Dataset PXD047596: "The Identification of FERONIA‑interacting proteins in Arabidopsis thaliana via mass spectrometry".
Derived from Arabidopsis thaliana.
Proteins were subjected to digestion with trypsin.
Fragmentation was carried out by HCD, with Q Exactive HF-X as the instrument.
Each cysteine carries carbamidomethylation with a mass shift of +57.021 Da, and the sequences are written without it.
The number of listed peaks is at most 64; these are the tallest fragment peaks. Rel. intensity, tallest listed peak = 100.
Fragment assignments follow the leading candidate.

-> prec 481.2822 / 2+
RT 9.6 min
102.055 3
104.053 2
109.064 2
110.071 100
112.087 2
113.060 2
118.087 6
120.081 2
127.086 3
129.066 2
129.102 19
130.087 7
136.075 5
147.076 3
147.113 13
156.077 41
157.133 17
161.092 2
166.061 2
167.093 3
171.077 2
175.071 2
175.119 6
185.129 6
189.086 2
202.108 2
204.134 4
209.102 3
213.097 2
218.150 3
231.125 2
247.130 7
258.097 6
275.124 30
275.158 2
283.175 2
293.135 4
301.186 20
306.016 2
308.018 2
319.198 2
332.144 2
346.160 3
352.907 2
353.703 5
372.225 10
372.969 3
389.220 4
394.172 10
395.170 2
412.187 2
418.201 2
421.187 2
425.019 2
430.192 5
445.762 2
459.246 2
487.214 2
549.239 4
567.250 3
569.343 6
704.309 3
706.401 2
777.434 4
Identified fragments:
- y1, 147.113
- y2, 218.150
- y3, 319.198
- y5, 569.343
- y6, 706.401
- y6^2, 353.703
- y7, 777.434
- y7^2, 389.220
- y8^2, 445.762
- b2, 185.129
- y1-H2O, 129.102
- y1-NH3, 130.087
- y3-H2O, 301.186
- a2, 157.133
- int(AH), 209.102
- int(HH-CO), 247.130
- int(HH), 275.124
- int(AHH), 346.160
- int(IAHH), 459.246
- immonium H, 110.071
Leading candidate: AIAHHLTAK
Probability correct: 99%
Modifications: none
Monoisotopic mass: 960.5505 Da
Precursor error: -0.7 ppm
Share of listed intensity explained: 60%
Bond coverage: 7 of 8
Neutral mass: 960.550 Da
Residues whose order the peaks leave open: H5-L6